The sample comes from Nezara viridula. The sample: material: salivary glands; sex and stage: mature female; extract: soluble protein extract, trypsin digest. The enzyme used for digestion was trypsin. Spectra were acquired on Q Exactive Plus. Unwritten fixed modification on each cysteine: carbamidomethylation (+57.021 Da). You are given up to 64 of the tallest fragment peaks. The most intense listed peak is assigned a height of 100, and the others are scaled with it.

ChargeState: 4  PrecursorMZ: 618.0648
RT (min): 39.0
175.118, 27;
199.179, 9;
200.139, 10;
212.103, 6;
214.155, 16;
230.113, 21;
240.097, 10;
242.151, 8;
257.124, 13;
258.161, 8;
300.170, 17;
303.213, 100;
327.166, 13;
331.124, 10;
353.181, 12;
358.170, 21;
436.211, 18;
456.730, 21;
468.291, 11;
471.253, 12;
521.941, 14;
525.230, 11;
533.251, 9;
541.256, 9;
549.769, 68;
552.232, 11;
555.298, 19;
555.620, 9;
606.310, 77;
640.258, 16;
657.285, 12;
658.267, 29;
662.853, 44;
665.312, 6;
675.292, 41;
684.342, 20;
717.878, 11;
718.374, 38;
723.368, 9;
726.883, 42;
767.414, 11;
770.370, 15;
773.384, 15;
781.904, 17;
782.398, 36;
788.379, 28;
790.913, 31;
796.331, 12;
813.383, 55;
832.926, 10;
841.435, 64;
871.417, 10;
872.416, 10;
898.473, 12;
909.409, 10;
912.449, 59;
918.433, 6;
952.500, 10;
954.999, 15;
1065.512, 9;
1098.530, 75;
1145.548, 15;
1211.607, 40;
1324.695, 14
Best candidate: VGSTSENITQQIIWVEEHDKR [99%]
Mods: none | Monoisotopic mass: 2468.2296 Da | Share of listed intensity explained: 83% | Bonds covered: 14 of 20 | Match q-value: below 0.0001 | From protein: RNA helicase (NEZAVI_LOCUS8454, A0A9P0HBF6) | Neutral mass: 2468.230 Da | Stretches of unproven order: V1-E6, H18-D19
Ion assignments:
y1: 175.118
int(TQ-H2O): 212.103
int(QI-CO): 214.155
int(TQ): 230.113
int(QI): 242.151
int(QQ): 257.124
int(IW): 300.170
y2: 303.213
b4-H2O: 327.166
int(SEN): 331.124
int(TQQ): 358.170
y7++: 456.730
int(ITQQ): 471.253
y8-NH3++: 541.256
y8++: 549.769
y4: 555.298
y9++: 606.310
b7-H2O: 657.285
b7-NH3: 658.267
y10++: 662.853
b7: 675.292
y5: 684.342
y11-H2O++: 717.878
y11-NH3++: 718.374
y11++: 726.883
b8-H2O: 770.370
y12-H2O++: 781.904
y12-NH3++: 782.398
b8: 788.379
y12++: 790.913
y6: 813.383
y13-NH3++: 832.926
y13++: 841.435
b9-H2O: 871.417
b9-H2O iso1: 872.416
y7: 912.449
y15++: 954.999
y8: 1098.530
b11: 1145.548
y9: 1211.607
y10: 1324.695